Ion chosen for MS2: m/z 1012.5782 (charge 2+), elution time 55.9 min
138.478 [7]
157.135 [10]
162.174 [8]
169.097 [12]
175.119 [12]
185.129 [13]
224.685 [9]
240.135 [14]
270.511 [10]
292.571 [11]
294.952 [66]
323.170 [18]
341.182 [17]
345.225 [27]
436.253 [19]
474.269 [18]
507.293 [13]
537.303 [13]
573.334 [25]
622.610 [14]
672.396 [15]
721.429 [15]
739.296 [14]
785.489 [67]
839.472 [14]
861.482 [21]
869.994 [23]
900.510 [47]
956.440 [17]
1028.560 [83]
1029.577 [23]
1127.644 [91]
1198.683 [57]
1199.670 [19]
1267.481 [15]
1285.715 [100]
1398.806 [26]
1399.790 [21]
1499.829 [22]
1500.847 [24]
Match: ALTPAATLSAVQN[+0.9840]LVVEGLR
Match probability: 98%
Other possibilities: none in contention
Molecular formula: C89H154N24O29
Monoisotopic mass: 2023.1314 Da
Precursor mass error: +5.2 ppm
Taxon: Homo sapiens
Neutral mass: 2023.142 Da
Fragment annotation: 1285.715 [y12], 1127.644 [y10], 785.489 [y7], 1198.683 [y11], 900.510 [y8], 345.225 [y3], 1398.806 [y13], 573.334 [y5], 869.994 [y17^2], 1499.829 [y14], 861.482 [y17-NH3^2], 436.253 [b5-H2O], 474.269 [y4], 341.182 [internal-TPAA], 721.429 [b8-H2O], 240.135 [internal-PAA], 185.129 [b2], 507.293 [b6-H2O], 175.119 [y1], 169.097 [internal-PA], 157.135 [a2]

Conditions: Material from Homo sapiens was analysed. Digestion protease: trypsin. Fragmentation method: HCD.